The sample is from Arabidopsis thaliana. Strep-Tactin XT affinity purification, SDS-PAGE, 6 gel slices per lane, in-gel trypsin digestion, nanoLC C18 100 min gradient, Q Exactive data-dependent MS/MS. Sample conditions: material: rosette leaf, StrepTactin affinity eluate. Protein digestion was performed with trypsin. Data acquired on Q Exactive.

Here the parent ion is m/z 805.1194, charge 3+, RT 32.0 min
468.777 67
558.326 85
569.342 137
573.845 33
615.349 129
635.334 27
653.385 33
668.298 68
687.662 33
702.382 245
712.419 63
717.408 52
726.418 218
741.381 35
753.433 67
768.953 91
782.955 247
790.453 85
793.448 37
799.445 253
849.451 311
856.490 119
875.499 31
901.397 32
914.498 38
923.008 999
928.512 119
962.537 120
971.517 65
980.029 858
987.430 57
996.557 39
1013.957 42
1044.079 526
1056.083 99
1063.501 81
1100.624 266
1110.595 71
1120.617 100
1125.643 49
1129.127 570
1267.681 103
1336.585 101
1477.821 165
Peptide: (+57.02)-VGLKNPNRPIASFIFSGPTGVGK (confidence 75%)
Observed mass: 2412.336 Da
Fragment assignments:
| m/z | ion |
|---|---|
| 468.777 | b8^2 |
| 558.326 | y6 |
| 569.342 | b5 |
| 573.845 | b10^2 |
| 615.349 | y7 |
| 702.382 | y8 |
| 717.408 | b13-H2O^2 |
| 726.418 | b13^2 |
| 782.955 | b14^2 |
| 799.445 | p-NH3^3 |
| 849.451 | y9 |
| 856.490 | b15^2 |
| 914.498 | y18-NH3^2 |
| 923.008 | y18^2 |
| 928.512 | b17^2 |
| 962.537 | y10 |
| 971.517 | y19-NH3^2 |
| 980.029 | y19^2 |
| 1044.079 | y20^2 |
| 1056.083 | b20^2 |
| 1100.624 | y21^2 |
| 1120.617 | y22-NH3^2 |
| 1129.127 | y22^2 |
| 1267.681 | y13 |
| 1477.821 | y15 |